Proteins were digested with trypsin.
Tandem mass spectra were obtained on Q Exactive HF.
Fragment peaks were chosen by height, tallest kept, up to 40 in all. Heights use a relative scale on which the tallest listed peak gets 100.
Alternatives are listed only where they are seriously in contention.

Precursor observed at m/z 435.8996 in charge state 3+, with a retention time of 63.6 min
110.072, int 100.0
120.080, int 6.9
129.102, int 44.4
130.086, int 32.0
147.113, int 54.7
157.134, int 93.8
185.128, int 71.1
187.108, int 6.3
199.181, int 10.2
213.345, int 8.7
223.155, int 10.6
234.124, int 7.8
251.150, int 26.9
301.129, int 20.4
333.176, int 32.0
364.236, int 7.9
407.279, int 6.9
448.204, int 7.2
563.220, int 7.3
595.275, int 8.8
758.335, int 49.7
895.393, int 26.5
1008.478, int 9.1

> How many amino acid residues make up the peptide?
A total of 11 residues.

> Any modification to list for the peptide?
Nope.

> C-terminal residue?
The residue is lysine (K).

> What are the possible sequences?
* IALLHYFDGEK (very strong, 99%)

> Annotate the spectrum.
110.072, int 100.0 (Imm-H)
120.080, int 6.9 (Imm-F)
129.102, int 44.4 (y1-H2O)
130.086, int 32.0 (y1-NH3)
147.113, int 54.7 (y1)
157.134, int 93.8 (a2)
185.128, int 71.1 (b2)
187.108, int 6.3 (unknown)
199.181, int 10.2 (unknown)
213.345, int 8.7 (unknown)
223.155, int 10.6 (int LH-CO)
234.124, int 7.8 (unknown)
251.150, int 26.9 (int LH)
301.129, int 20.4 (int HY)
333.176, int 32.0 (y3)
364.236, int 7.9 (int LLH)
407.279, int 6.9 (unknown)
448.204, int 7.2 (y4)
563.220, int 7.3 (int HYFD)
595.275, int 8.8 (y5)
758.335, int 49.7 (y6)
895.393, int 26.5 (y7)
1008.478, int 9.1 (y8)

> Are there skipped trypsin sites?
Zero missed sites.

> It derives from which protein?
50S ribosomal protein L2 (rplB, A0ACD4B3S3, Microbacterium maritypicum), residues 92 to 102.